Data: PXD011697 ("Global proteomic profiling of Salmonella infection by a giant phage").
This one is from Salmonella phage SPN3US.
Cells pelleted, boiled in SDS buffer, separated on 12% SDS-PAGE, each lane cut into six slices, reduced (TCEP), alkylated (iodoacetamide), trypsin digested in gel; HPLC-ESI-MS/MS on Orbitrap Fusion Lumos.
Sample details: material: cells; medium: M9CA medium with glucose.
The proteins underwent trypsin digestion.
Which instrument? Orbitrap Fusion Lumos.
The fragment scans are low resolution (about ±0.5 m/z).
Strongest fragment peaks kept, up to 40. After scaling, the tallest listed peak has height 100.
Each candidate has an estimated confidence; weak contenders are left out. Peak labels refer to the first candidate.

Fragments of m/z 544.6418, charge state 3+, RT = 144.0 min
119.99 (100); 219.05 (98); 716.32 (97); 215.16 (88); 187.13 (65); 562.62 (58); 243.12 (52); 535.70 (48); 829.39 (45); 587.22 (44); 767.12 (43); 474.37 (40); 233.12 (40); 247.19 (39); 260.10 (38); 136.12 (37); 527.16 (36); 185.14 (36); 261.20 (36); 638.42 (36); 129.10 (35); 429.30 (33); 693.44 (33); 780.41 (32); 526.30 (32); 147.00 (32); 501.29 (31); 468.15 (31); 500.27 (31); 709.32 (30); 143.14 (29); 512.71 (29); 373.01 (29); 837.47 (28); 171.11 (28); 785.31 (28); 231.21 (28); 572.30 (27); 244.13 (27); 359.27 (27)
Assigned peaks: 147.00 y1; 260.10 y2; 359.27 y3; 474.37 y4; 587.22 y5; 716.32 y6; 829.39 y7; 709.32 y13(2+); 215.16 b2; 429.30 b4; 129.10 y1-H2O; 785.31 b8-H2O; 187.13 a2
Sequence: ITLTGDTTIELDVLK
Assignment confidence: confident
Competing matches: nothing close
Formula: C72H126N16O26; Calculated monoisotopic mass: 1630.9029 Da; Error: +0.4 ppm; Bonds covered: 9 of 14; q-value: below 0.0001; Precursor neutral mass: 1630.904 Da; Residues the ladder does not order: I1-T2, L3-T4, G5-T8